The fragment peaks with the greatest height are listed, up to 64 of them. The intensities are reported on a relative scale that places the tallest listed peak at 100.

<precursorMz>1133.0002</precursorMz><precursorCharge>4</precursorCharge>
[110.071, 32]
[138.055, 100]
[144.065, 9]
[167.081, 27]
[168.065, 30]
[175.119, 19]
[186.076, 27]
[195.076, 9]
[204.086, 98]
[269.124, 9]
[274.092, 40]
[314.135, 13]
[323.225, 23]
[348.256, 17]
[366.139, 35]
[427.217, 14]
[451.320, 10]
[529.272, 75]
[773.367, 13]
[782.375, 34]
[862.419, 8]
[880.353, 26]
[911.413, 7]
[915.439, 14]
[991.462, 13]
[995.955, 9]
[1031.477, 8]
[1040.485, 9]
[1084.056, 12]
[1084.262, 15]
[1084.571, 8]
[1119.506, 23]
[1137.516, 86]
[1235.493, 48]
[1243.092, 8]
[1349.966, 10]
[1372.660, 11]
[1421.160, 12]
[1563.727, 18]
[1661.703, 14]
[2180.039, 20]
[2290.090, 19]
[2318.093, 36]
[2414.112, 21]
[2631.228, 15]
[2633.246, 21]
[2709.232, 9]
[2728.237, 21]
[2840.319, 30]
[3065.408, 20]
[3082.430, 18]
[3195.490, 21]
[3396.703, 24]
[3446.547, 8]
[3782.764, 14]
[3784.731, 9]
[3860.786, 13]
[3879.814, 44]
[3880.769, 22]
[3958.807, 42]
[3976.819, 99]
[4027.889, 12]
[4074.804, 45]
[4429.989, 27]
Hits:
#1 [TMTpro]-ASQPS[Phospho]PPAHEAGYSTLAQSYTSDHPSELPEEPSS[Phospho]PQER 45%
#2 [TMTpro]-ASQPS[Phospho]PPAHEAGYSTLAQSYTSDHPSELPEEPS[Phospho]SPQER 10%
The doubt is over which residue is modified.
Precursor neutral mass: 4527.972 Da
Peak assignments (top candidate):
175.119	y1
529.272	y4
880.353	y7
1235.493	y10
1661.703	y14
782.375	y7-H3PO4
911.413	y8-H3PO4
1137.516	y10-H3PO4
1563.727	y14-H3PO4
1031.477	b7-H2O
2633.246	b23-H3PO4
348.256	a1
314.135	internal PSE
427.217	internal PSEL
110.071	imm(H)

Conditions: The sample was taken from Rattus norvegicus. Recorded for this sample: material: hippocampus; time: aged (70 weeks old at start); extract: phosphopeptide enrichment; tmt mix: ethanol gavage and water gavage rats; fraction: 4. The peptides result from digestion with trypsin. Acquired on Q Exactive HF.